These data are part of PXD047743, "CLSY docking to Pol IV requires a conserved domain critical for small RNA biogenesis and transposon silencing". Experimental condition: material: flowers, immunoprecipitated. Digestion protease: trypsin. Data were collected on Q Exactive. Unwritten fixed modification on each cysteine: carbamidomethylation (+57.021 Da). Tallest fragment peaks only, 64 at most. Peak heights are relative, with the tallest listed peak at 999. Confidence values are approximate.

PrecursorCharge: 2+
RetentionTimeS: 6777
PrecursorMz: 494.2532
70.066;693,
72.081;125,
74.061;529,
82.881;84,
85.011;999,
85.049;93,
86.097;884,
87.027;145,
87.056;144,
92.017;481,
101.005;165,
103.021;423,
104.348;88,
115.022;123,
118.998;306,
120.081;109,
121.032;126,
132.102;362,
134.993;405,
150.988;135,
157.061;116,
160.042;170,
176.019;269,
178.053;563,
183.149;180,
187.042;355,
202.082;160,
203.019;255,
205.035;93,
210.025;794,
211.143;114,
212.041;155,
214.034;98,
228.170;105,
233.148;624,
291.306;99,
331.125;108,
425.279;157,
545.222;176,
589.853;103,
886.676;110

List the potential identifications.
NSEVDPLTL - near certain, 99%

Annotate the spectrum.
132.102: y1 | 233.148: y2 | 202.082: b2 | 331.125: b3 | 545.222: b5 | 425.279: y4-18 | 87.056: a1 | 70.066: imm P | 72.081: imm V | 74.061: imm T | 86.097: imm L/I

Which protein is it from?
(thale cress) hypothetical protein (AT9943_LOCUS13141, A0A7G2EPX3), residues 481 to 489; the same sequence is also encoded elsewhere (other genes: 5).